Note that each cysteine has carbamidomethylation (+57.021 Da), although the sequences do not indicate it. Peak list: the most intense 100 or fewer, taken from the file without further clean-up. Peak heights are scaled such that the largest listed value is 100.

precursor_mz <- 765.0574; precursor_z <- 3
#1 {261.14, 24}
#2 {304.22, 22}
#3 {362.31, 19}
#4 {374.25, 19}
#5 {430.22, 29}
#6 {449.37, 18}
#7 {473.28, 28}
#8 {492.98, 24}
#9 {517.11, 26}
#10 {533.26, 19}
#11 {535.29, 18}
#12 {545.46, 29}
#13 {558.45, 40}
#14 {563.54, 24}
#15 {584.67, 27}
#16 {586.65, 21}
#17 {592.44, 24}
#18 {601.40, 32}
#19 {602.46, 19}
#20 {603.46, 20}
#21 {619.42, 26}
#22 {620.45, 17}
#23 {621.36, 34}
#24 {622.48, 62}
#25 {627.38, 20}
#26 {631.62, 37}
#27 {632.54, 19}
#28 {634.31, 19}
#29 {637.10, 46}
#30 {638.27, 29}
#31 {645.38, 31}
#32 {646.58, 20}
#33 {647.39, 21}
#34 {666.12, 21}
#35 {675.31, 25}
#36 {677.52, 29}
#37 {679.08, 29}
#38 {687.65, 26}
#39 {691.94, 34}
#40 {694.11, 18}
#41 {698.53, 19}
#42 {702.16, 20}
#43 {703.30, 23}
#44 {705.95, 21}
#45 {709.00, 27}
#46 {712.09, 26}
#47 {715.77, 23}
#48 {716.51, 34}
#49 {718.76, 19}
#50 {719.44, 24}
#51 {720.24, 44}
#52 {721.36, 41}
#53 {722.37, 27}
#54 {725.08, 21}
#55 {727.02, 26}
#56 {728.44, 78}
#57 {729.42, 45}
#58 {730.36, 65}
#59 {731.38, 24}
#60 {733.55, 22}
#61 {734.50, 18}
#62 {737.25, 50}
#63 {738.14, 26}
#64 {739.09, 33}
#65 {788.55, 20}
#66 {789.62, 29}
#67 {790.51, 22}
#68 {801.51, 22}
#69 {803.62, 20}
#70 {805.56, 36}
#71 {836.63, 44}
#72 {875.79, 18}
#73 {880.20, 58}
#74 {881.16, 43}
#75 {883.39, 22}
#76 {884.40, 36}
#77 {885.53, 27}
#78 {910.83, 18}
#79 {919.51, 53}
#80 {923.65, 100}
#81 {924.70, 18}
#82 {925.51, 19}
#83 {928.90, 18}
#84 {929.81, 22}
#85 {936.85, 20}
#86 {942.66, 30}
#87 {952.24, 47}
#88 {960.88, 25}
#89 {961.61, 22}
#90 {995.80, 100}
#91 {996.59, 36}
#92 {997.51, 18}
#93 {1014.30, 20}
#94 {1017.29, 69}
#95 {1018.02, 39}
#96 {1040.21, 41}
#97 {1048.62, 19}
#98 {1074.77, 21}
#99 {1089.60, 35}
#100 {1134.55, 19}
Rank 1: (+27.99)-FQSGSSAQQAIAGLNGFNILNK [80%]
Neutral mass: 2292.150 Da
Assigned peaks: 261.14 y2 +NK, 374.25 y3 +L, 601.40 y5 +NI, 805.56 y7 +GF, 919.51 y8 +N, 1089.60 y10 +GL, 737.25 y14(2+), 836.63 y16(2+) +AQ, 880.20 y17(2+) +S, 923.65 y18(2+) +S, 952.24 y19(2+) +G, 995.80 y20(2+) +S, 304.22 b2 +(+27.99)-FQ, 535.29 b5 +SGS, 631.62 b13(2+), 1017.29 b20(2+), 430.22 b4-H2O, 675.31 b7-H2O, 558.45 b11-H2O(2+), 622.48 b6 or b13-H2O(2+)

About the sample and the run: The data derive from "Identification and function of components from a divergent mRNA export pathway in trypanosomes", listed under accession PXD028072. Source organism: Trypanosoma cruzi Dm28c. Experimental condition: strain: Dm28c; treatment: pull-down bait TcSub2. The peptides result from digestion with trypsin. Data were collected on LTQ Orbitrap XL ETD. Fragment m/z values are accurate only to about 0.5.